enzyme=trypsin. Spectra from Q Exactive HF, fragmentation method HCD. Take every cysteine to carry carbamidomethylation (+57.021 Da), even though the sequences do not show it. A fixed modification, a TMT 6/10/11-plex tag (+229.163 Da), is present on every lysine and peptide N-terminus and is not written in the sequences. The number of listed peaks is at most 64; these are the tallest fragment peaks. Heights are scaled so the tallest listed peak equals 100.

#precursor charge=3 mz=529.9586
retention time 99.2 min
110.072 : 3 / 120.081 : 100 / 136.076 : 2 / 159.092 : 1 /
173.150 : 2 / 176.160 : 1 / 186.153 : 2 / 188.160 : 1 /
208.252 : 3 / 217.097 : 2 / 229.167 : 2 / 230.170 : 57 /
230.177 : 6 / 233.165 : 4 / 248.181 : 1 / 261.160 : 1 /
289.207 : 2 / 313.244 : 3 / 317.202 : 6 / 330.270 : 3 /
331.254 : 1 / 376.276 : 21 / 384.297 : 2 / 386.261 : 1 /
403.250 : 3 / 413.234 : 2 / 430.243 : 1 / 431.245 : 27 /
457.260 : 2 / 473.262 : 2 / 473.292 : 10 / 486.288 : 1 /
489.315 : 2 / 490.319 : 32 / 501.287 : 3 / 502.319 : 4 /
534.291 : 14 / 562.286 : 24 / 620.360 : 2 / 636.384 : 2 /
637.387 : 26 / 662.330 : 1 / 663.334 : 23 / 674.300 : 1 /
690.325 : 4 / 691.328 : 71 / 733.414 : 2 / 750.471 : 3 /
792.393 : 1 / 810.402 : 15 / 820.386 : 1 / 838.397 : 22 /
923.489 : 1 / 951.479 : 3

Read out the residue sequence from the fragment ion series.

The precursor m/z of 529.9586 at charge 3+ translates to a neutral mass of 1586.854 Da.

For the y series, read from the C-terminus and start from water plus a proton (19.018):
y1 376.276: +357.258 = K(+229.16)
y2 490.319: +114.043 = N
y3 637.387: +147.068 = F
y4 750.471: +113.084 = L/I
From the final y ion to the whole peptide (MH+): 837.39 = an unassigned stretch

With a proton (1.007) as the starting point, the b ladder from the N-terminus reads:
b1 317.202: +316.195 = S with the terminal +229.16
b2 431.245: +114.043 = N
b3 562.286: +131.041 = M
b4 691.328: +129.042 = E
b5 838.397: +147.069 = F
b6 951.479: +113.082 = L/I
MH+ less water exceeds the last b ion by 618.37, corresponding to an unassigned stretch

Calculated mass 1586.853 Da; matched peptide SNMEFLFNK. These steps cannot tell L from I.

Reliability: 0.99
Peak labels: 376.28 -> y_1, 490.32 -> y_2, 637.39 -> y_3, 750.47 -> y_4, 317.20 -> b_1, 431.25 -> b_2, 562.29 -> b_3, 691.33 -> b_4, 838.40 -> b_5, 951.48 -> b_6, 473.29 -> y_2-NH3, 620.36 -> y_3-NH3, 413.23 -> b_2-H2O, 674.30 -> b_4-NH3, 820.39 -> b_5-H2O, 289.21 -> a_1, 403.25 -> a_2, 534.29 -> a_3, 663.33 -> a_4, 810.40 -> a_5, 923.49 -> a_6, 233.17 -> FL-CO internal, 261.16 -> FL internal, 120.08 -> F immonium, 230.17 -> tag ion